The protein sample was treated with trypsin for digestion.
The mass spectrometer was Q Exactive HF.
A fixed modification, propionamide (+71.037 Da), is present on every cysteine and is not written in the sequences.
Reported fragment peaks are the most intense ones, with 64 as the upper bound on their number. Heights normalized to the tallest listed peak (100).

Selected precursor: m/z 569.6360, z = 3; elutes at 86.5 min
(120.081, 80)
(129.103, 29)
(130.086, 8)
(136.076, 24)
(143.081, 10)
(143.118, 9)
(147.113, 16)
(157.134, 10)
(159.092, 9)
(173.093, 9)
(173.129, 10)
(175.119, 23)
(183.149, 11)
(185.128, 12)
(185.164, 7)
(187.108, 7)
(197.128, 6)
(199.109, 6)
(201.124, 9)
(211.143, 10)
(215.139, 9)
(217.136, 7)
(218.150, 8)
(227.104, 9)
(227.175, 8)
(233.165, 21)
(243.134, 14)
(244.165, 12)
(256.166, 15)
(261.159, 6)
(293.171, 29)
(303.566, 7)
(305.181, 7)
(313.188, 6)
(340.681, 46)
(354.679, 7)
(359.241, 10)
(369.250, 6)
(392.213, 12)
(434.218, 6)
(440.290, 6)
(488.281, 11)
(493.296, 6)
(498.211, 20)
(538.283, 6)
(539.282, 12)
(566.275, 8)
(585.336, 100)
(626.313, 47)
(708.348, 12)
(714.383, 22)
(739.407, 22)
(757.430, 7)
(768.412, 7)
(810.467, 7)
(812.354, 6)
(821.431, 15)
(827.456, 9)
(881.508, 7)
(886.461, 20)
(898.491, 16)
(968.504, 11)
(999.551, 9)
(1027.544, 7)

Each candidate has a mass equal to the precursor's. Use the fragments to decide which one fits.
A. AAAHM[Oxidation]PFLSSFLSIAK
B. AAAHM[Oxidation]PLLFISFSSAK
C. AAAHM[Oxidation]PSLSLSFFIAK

B (AAAHM[Oxidation]PLLFISFSSAK).

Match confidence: 99%
Matched peaks: 120.081 = Imm-F, 626.313 = y6, 129.103 = y1-H2O, 886.461 = y8, 498.211 = b5, 147.113 = y1, 821.431 = b8, 392.213 = y4, 708.348 = b7, 539.282 = y5, 968.504 = b9, 143.081 = b2, 999.551 = y9, 201.124 = y2-NH3, 130.086 = y1-NH3, 218.150 = y2, 757.430 = b8-CH4SO, 305.181 = y3, 354.679 = b7^2
Probable co-eluting peptide: AALLAQLEALEPEALR [z=3] - 175.119 = y1, 256.166 = b3, 359.241 = y3, 369.250 = b4, 488.281 = y4, 585.336 = y5, 810.467 = b8, 827.456 = y7, 881.508 = b9, 1027.544 = y9